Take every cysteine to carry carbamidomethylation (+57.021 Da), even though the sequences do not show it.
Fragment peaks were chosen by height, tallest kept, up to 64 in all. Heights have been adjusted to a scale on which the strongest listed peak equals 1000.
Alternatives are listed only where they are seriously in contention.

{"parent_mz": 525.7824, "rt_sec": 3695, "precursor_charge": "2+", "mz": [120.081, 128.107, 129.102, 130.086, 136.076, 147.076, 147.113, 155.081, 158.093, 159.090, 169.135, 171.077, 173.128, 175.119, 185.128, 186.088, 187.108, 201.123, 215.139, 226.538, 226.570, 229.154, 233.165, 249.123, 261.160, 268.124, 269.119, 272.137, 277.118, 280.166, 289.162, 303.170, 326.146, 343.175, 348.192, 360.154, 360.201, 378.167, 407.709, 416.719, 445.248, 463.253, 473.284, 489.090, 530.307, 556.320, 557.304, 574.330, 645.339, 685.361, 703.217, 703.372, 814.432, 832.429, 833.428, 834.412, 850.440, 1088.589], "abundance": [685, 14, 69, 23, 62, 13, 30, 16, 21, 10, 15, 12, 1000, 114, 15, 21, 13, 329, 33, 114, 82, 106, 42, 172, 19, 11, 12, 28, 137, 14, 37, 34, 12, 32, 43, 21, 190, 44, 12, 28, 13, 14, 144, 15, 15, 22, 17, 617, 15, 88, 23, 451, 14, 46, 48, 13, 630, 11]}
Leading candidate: SLFETIANR, very strong, 99%
Modified residues: none; Elemental formula: C46H75N13O15; Precursor mass error: -0.3 ppm; Backbone bonds with an ion: 7 of 8; Source protein: SagB-type dehydrogenase domain protein (Ferpe_1310, H9UCZ4); Location: 70-78; Precursor neutral mass: 1049.550 Da; Order not shown by the fragments: S1-L2
Interpreted peaks:
mz,ion
120.081,F immonium
158.093,y1-NH3
173.128,a2
175.119,y1
185.128,int. IA
186.088,int. AN
201.123,b2
215.139,int. TI
233.165,int. LF-CO
249.123,int. FE-CO
261.160,int. LF
272.137,y2-NH3
277.118,int. FE
289.162,y2
343.175,y3-NH3
348.192,b3
360.154,int. FET-H2O
360.201,y3
378.167,int. FET
416.719,y7-H2O++
473.284,y4
556.320,y5-H2O
557.304,y5-NH3
574.330,y5
685.361,y6-H2O
703.372,y6
832.429,y7-H2O
833.428,y7-H2O 13C
850.440,y7

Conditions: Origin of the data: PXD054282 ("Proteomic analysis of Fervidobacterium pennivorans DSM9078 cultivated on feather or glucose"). Sample organism: Fervidobacterium pennivorans DSM 9078. Sample conditions: strain: DSM 9078; genome: CP003260. Proteins were subjected to digestion with trypsin. Instrument = Orbitrap Exploris 480.